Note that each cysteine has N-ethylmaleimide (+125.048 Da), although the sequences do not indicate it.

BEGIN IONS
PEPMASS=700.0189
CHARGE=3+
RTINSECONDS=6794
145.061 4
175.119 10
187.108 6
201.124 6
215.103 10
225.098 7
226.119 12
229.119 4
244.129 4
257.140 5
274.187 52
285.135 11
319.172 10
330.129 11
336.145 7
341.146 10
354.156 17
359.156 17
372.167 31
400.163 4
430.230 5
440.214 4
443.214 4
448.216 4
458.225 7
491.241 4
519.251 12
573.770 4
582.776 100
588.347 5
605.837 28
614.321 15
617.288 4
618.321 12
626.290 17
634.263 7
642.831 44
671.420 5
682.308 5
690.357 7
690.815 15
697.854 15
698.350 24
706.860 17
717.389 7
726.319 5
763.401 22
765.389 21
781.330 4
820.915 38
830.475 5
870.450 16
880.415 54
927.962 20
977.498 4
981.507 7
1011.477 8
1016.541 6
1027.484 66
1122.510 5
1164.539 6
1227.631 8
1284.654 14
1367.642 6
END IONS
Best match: GSVDVDIQGPNGEIEKADVR
Confidence: very strong, 99%
Mods: none
Molecular formula: C87H144N26O34
Theoretical neutral mass: 2097.0338 Da
Bond coverage: 14 of 19
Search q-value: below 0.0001
Neutral mass: 2097.035 Da
Order taken from the database: G1-S2, P10-N11, G12-E13, K16-D18
Labelled peaks:
y1: 175.12
y2: 274.19
y5: 588.35
y6: 717.39
y7: 830.48
y9: 1016.54
y11: 1227.63
y11^2+: 614.32
y12: 1284.65
y12^2+: 642.83
y13^2+: 706.86
y14^2+: 763.40
y15^2+: 820.92
y16^2+: 870.45
y17^2+: 927.96
y18^2+: 977.50
b2: 145.06
b3: 244.13
b4: 359.16
b5: 458.23
y13-H2O^2+: 697.85
y13-NH3^2+: 698.35
b3-H2O: 226.12
b4-H2O: 341.15
b5-H2O: 440.21
b12-NH3: 1122.51
a5: 430.23
internal SV: 187.11
internal DI-CO: 201.12
internal VD: 215.10
internal DI: 229.12
internal DVD: 330.13
internal DVDI: 443.21

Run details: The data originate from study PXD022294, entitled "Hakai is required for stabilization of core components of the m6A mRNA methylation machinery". Sample organism: Drosophila melanogaster. Sample conditions: strain: S2R+; material: cells; genotype: control knockdown (lacZ dsRNA). Enzyme used for proteolysis: trypsin. Peptides were fragmented with HCD and the spectra were recorded on Q Exactive Plus.